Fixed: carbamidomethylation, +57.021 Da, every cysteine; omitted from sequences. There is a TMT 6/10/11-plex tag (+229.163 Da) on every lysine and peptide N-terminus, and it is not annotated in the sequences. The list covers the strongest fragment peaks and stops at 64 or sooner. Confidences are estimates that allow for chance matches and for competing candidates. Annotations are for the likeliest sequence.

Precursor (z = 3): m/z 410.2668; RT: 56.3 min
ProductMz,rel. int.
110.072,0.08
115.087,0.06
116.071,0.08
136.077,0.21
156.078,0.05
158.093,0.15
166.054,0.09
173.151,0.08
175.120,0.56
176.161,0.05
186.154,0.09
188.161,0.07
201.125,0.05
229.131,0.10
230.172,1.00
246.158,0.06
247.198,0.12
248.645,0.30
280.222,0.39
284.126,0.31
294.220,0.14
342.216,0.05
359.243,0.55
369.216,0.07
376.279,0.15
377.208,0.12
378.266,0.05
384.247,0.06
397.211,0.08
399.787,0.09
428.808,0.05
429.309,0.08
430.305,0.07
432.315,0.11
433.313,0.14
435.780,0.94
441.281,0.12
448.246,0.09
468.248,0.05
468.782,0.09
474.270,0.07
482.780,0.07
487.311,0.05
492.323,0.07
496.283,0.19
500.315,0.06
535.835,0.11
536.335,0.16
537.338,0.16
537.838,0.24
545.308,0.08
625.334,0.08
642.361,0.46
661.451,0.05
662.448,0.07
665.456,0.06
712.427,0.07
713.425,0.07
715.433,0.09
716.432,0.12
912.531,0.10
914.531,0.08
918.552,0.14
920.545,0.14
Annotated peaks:
175.12	y(1)
246.16	y(2)
359.24	y(3)
474.27	y(4)
545.31	y(5)
642.36	y(6)
294.22	b(1) 2+
378.27	b(3) 2+
435.78	b(4) 2+
492.32	b(5) 2+
158.09	y(1)-NH3
229.13	y(2)-NH3
342.22	y(3)-NH3
625.33	y(6)-NH3
284.13	int PAD
397.21	int PADL
468.25	int PADLA
230.17	whole tag
Peptide: KPADLAR
Certainty: 0.99
Calculated mass: 1227.7705 Da
Matched intensity: 49%
Backbone bonds with an ion: 6 of 6
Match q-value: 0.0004

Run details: The sample was prepared from Desulfitobacterium hafniense DCB-2. Sample conditions: strain: DCB-2; material: cells; extract: OFF-Gel peptide fraction; fraction: 12. The digest was prepared with trypsin. Fragmentation by HCD; spectra measured on Orbitrap Fusion Lumos.